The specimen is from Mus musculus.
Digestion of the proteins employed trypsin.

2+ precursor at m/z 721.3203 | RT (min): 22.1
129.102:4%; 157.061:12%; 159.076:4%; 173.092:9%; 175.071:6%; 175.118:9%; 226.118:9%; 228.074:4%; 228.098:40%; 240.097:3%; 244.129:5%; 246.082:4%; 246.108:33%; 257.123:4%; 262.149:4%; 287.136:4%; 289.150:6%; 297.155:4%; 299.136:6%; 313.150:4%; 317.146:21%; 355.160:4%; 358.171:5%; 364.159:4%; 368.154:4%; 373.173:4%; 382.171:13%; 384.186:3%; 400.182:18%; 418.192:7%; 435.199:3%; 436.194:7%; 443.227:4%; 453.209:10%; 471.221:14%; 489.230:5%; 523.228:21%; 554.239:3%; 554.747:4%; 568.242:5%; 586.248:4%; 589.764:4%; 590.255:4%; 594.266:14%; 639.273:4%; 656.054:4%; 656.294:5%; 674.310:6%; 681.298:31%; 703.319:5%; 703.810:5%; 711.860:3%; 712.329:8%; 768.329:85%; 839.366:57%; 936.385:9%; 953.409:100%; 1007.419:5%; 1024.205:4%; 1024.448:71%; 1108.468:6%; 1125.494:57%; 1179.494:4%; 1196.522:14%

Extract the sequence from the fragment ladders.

Neutral precursor mass: 1440.626 Da, from m/z 721.3203 at charge 2+.

Here is the y series, read from the C-terminus and starting from water plus a proton (19.018):
y1 175.118: +156.100 = R
y2 262.149: +87.031 = S
y? 436.194: +174.045 = maybe S + S
y? 523.228: +87.034 = S
y? 594.266: +71.038 = A
y? 681.298: +87.032 = S
y? 768.329: +87.031 = S
y? 839.366: +71.037 = A
y? 953.409: +114.043 = N
y? 1024.448: +71.039 = A
y? 1125.494: +101.046 = T
y? 1196.522: +71.028 = A
How far from the last y ion to MH+? 245.11 = unidentified residues

b series, read from the N-terminus, starting from a proton (1.007):
b2 175.071: +174.064 = maybe S + S
b3 246.108: +71.037 = A
b4 317.146: +71.038 = A
b5 418.192: +101.046 = T
b6 489.230: +71.038 = A
b8 674.310: +185.080 = a gap consistent with A + N, or G + Q

What the steps support is (174.064 Da)AATANASSAS(174.045 Da)SR; they leave the rest open.

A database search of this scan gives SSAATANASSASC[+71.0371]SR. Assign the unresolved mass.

The gap of 174.064 is SS, calculated 174.064.
The gap of 174.045 is C[+71.0371], calculated 174.046.
The peptide's calculated mass is 1440.626 Da.

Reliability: 0.90
Fragment ions: b2-H2O 157.06, int. SA 159.08, int. AT 173.09, b2 175.07, y1 175.12, int. AAT-H2O 226.12, b3-H2O 228.10, int. AAT 244.13, b3 246.11, int. ANA 257.12, y2 262.15, int. TAN 287.14, a4 289.15, b4-H2O 299.14, b4 317.15, int. ATAN 358.17, b5-H2O 400.18, b5 418.19, y3 436.19, b6-H2O 471.22, b6 489.23, y4 523.23, b7-NH3 586.25, y12-H2O 2+ 589.76, y12-NH3 2+ 590.26, y5 594.27, b8-H2O 656.29, b8 674.31, y6 681.30, y7 768.33, y8 839.37, y9-NH3 936.39, y9 953.41, y10-NH3 1007.42, y10 1024.45, y11-NH3 1108.47, y11 1125.49, y12-NH3 1179.49, y12 1196.52